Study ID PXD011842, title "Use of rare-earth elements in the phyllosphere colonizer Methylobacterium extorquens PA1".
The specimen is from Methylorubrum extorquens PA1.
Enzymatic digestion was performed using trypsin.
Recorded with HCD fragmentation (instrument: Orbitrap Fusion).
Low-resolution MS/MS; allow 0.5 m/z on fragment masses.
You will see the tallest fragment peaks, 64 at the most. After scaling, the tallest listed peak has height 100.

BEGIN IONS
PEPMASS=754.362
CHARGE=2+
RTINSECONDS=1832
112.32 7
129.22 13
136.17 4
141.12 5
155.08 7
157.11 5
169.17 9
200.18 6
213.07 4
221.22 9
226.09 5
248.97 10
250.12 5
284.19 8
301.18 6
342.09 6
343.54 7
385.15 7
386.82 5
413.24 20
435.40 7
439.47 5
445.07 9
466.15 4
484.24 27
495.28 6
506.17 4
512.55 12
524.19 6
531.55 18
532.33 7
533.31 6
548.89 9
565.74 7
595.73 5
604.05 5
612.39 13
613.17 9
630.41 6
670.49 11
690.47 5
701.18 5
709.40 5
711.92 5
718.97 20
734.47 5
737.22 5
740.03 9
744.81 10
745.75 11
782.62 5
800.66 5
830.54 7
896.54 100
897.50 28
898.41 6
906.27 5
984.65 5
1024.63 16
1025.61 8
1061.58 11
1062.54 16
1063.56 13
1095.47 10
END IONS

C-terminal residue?
R (arginine).

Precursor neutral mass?
A neutral mass of 1506.709 Da follows from (m/z − 1.00728) × 2.

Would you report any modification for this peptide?
Nope.

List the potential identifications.
APDEAKPYFENAR (0.99)

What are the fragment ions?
{"896.54": "y7", "1024.63": "y8", "670.49": "y11^2", "718.97": "y12^2", "169.17": "b2", "284.19": "b3", "413.24": "b4", "484.24": "b5", "612.39": "b6", "709.40": "b7", "157.11": "y1-H2O", "141.12": "a2", "385.15": "a4", "745.75": "prec-H2O^2", "136.17": "imm(Y)", "897.50": "y7 isotope", "1025.61": "y8 isotope"}

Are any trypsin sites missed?
No.

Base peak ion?
You are looking at y7 at m/z 896.54, which corresponds to the last 7 residues (PYFENAR), charge 1+.

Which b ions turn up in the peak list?
b2, b3, b4, b5, b6 and b7.

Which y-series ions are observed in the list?
y7, y8, y11 and y12.